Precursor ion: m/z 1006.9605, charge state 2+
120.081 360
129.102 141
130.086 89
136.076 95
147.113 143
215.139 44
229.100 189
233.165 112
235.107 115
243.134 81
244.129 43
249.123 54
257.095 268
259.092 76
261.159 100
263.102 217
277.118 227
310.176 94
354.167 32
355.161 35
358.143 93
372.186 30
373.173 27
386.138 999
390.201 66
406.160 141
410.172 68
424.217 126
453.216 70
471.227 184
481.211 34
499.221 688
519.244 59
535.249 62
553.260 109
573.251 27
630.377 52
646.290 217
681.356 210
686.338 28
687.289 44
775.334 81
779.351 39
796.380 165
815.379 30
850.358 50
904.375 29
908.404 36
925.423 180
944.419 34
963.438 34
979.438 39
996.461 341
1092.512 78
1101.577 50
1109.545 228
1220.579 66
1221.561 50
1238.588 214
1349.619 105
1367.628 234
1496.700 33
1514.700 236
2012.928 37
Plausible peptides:
- C[+39.9949]LELFEELAEDKENYK, 0.75
- something unlisted, 0.25
Neutral mass: 2011.906 Da
Labelled peaks:
120.081 → immonium F
129.102 → y1-H2O
130.086 → y1-NH3
136.076 → immonium Y
147.113 → y1
215.139 → int LE-CO
229.100 → a2
233.165 → int LF-CO
243.134 → int LE
244.129 → int DK
249.123 → int FE-CO
257.095 → b2
259.092 → int EE
261.159 → int LF
277.118 → int FE
310.176 → y2
355.161 → int EDK-H2O
358.143 → a3
372.186 → int KEN
373.173 → int EDK
386.138 → b3
390.201 → int ELF
406.160 → int FEE
424.217 → y3
471.227 → a4
481.211 → b4-H2O
499.221 → b4
519.244 → int ELFE
535.249 → y4-H2O
553.260 → y4
646.290 → b5
681.356 → y5
775.334 → b6
779.351 → y6-NH3
796.380 → y6
904.375 → b7
908.404 → y7-NH3
925.423 → y7
979.438 → y8-NH3
996.461 → y8
1092.512 → y9-NH3
1109.545 → y9
1220.579 → y10-H2O
1221.561 → y10-NH3
1238.588 → y10
1349.619 → y11-H2O
1367.628 → y11
1496.700 → y12-H2O
1514.700 → y12

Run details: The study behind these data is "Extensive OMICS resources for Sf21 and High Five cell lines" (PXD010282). Organisms in this study: Spodoptera frugiperda and Trichoplusia ni. Conditions of this sample: strain: Sf21; material: cells; extract: tryptic peptides, high pH reversed-phase prefractionated; method: MaxQuant Andromeda peak list, HCD FTMS. Proteolysis was carried out with trypsin. Processing: isotope clusters collapsed and converted to charge 1; other peaks left as measured.